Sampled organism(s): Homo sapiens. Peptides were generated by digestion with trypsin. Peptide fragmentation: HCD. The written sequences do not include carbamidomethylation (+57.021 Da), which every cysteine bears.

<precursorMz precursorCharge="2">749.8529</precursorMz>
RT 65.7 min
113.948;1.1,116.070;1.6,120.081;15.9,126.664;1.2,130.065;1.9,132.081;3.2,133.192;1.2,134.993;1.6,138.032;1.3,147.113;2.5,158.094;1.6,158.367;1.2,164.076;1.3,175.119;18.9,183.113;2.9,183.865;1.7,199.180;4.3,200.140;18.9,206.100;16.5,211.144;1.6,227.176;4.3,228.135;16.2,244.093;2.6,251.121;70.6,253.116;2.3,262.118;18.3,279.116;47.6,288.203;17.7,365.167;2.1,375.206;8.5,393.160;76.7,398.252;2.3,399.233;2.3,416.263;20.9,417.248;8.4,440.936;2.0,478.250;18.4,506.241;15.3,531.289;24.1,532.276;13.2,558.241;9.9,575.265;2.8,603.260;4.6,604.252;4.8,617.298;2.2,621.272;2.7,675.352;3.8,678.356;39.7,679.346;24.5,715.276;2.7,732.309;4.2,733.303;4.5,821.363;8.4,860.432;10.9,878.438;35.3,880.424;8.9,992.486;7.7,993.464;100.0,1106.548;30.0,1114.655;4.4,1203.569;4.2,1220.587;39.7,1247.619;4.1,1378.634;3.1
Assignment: MFNLN[+0.9840]EAFDQLR - confident, 99%
Monoisotopic mass: 1497.6922 Da
Source protein: Fer3-like protein (FERD3L, Q96RJ6)
Organism: Homo sapiens
Neutral mass: 1497.691 Da
Fragment matches:
993.464 → y8
393.160 → b3
251.121 → a2
279.116 → b2
678.356 → y5
1220.587 → y10
878.438 → y7
1106.548 → y9
531.289 → y4
416.263 → y3
175.119 → y1
200.140 → NL-CO internal
478.250 → a4
262.118 → FN internal
288.203 → y2
228.135 → NL internal
120.081 → F immonium
506.241 → b4
860.432 → y7-H2O
603.260 → b5-H2O
1203.569 → y10-NH3
732.309 → b6-H2O
621.272 → b5
244.093 → DQ internal
399.233 → y3-NH3
398.252 → y3-H2O
365.167 → a3
158.094 → y1-NH3